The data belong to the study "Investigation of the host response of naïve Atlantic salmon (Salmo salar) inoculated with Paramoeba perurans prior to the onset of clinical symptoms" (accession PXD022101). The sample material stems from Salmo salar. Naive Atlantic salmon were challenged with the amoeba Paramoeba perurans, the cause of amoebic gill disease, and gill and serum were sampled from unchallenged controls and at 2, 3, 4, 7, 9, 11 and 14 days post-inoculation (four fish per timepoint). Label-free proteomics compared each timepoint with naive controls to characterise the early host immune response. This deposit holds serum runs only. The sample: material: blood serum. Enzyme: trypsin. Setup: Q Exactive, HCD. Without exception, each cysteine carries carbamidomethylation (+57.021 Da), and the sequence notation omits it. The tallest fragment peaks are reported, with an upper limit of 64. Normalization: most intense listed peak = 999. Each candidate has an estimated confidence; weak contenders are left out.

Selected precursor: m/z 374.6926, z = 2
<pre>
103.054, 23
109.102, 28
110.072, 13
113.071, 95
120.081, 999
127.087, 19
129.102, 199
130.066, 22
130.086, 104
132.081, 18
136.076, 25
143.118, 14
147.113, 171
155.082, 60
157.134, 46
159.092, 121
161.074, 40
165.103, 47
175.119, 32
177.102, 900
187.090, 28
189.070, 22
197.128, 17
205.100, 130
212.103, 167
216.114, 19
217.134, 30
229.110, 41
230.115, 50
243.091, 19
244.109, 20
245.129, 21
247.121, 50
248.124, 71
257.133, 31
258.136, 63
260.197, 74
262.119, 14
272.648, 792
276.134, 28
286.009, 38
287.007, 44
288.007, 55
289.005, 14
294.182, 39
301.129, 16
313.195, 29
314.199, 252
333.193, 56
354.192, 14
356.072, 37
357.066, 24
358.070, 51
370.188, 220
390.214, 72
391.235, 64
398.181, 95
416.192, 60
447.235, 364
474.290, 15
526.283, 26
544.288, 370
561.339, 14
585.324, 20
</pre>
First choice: FGGPNTR (confidence 50%)
Identified fragments:
175.119 y1+
390.214 y3+
544.288 y5+
272.648 y5++
205.100 b2+
262.119 b3+
526.283 y5-H2O+
187.090 b2-H2O+
244.109 b3-H2O+
177.102 a2+
127.087 internal-GP-CO
155.082 internal-GP
212.103 internal-PN
120.081 imm. F